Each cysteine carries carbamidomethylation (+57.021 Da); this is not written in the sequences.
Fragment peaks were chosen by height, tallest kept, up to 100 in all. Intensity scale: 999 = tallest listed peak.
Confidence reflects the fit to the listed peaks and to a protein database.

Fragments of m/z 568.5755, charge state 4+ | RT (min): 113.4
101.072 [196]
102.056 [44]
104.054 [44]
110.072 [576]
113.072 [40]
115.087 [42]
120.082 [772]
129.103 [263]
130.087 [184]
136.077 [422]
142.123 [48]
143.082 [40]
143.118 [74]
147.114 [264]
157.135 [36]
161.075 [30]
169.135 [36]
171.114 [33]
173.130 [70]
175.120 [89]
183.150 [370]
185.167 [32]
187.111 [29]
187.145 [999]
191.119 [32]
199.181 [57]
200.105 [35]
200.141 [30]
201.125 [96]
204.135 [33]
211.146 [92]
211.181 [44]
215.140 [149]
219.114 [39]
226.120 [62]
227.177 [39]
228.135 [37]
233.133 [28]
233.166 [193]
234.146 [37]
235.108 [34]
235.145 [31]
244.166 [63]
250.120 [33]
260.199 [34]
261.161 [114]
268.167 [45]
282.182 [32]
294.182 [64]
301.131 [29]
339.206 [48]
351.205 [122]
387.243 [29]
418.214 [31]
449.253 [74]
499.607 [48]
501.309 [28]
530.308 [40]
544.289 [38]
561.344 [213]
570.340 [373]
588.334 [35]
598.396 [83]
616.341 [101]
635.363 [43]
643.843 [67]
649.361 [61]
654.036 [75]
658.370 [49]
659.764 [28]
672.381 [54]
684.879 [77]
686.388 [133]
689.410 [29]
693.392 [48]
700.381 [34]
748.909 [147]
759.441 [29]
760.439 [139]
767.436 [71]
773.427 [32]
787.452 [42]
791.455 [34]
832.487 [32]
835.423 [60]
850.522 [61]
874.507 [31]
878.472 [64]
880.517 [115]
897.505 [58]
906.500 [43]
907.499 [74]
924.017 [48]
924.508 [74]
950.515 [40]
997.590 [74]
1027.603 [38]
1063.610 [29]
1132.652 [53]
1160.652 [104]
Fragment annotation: y1 +K = 147.114, y2 +F = 294.182, y3 +G = 351.205, y5 +PI = 561.344, y7 +AQ = 760.439, y8 +H = 897.505, y8^2 = 449.253, y16^2 = 924.017, y16^3 = 616.341, y17^3 +I = 654.036, y18^3 +P = 686.388, b2 +TL = 215.140, y1-H2O = 129.103, y1-NH3 = 130.087, y6-NH3 = 672.381, a2 = 187.145, internal-IG-CO = 143.118, internal-IG = 171.114, internal-IS-CO = 173.130, internal-LP-CO = 183.150, internal-AQ = 200.105, internal-IS = 201.125, internal-LP = 211.146, internal-QP = 226.120, internal-PIG = 268.167, internal-YH = 301.131, internal-QPI = 339.206, imm. Q = 101.072, imm. H = 110.072, imm. F = 120.082, imm. Y = 136.077
Call: TLPISLRPSVFYHAQPIGFK, probability 99%
Mods: none
Monoisotopic mass: 2270.2576 Da
Explained intensity: 61%
Bonds covered: 9 of 19
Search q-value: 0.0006
Protein match: Glucose-signaling factor 2 (CAALFM_C100210CA, A0A1D8PC56)
Residues: 50-69
Measured neutral mass: 2270.273 Da
Stretches of unproven order: T1-L2, S5-Y12, A14-Q15, P16-I17

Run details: Sample organism: Candida albicans. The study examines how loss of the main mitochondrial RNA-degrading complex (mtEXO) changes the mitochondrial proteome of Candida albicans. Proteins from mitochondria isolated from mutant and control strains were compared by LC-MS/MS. Recorded for this sample: material: isolated mitochondria; extract: FASP trypsin digest. Proteolysis was carried out with trypsin. How were the spectra acquired? On LTQ Orbitrap Elite, using HCD.